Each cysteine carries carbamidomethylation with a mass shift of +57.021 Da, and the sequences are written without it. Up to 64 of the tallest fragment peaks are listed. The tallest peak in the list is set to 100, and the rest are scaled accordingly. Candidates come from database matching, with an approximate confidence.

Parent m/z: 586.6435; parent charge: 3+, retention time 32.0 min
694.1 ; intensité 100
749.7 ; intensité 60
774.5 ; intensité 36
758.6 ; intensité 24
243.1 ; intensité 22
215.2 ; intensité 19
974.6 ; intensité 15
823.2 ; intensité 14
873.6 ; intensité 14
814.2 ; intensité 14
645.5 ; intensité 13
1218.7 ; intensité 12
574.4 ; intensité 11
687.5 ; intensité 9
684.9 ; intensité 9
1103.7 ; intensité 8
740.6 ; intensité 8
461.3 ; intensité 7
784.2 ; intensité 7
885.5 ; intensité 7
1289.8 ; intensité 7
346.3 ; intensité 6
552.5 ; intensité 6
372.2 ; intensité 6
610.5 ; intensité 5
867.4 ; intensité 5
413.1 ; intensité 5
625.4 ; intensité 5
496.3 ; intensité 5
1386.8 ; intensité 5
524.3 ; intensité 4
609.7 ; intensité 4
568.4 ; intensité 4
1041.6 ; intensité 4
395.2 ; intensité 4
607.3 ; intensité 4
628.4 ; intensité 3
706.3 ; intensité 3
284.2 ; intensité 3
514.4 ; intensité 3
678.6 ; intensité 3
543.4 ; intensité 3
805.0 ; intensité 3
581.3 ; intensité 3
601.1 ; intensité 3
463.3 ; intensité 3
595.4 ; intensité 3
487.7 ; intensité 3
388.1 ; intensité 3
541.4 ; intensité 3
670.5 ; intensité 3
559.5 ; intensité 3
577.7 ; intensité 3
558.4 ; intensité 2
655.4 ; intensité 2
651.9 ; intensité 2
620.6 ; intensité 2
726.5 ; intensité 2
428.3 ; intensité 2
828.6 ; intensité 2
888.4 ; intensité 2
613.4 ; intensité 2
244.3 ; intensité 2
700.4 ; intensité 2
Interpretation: LEEPADETVSLLDKAK (almost certain)
Mods: none; Elemental formula: C76H128N18O29; Cleavages seen: 13 of 15; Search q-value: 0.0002
Annotated peaks: 346.3 [y3]; 461.3 [y4]; 574.4 [y5]; 687.5 [y6]; 774.5 [y7]; 873.6 [y8]; 974.6 [y9]; 1103.7 [y10]; 552.5 [y10^2]; 1218.7 [y11]; 1289.8 [y12]; 645.5 [y12^2]; 1386.8 [y13]; 694.1 [y13^2]; 758.6 [y14^2]; 823.2 [y15^2]; 243.1 [b2]; 372.2 [b3]; 655.4 [b6]; 885.5 [b8]; 670.5 [y6-NH3]; 684.9 [y13-H2O^2]; 749.7 [y14-H2O^2]; 814.2 [y15-H2O^2]; 215.2 [a2]

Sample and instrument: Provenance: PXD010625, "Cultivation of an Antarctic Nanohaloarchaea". Sample conditions: run type: fraction series; organism: Candidatus Nanohaloarchaeum antarcticus with Halorubrum lacusprofundi (enrichment co-culture); material: cells (whole cell protein extract); extract: SDS-PAGE gel slice, in-gel trypsin digest; fraction: gel slice 95-175 kDa. The peptides come from proteins digested with trypsin. Note that the instrument was Orbitrap Fusion Lumos. Expect fragment mass errors of up to 0.5 m/z.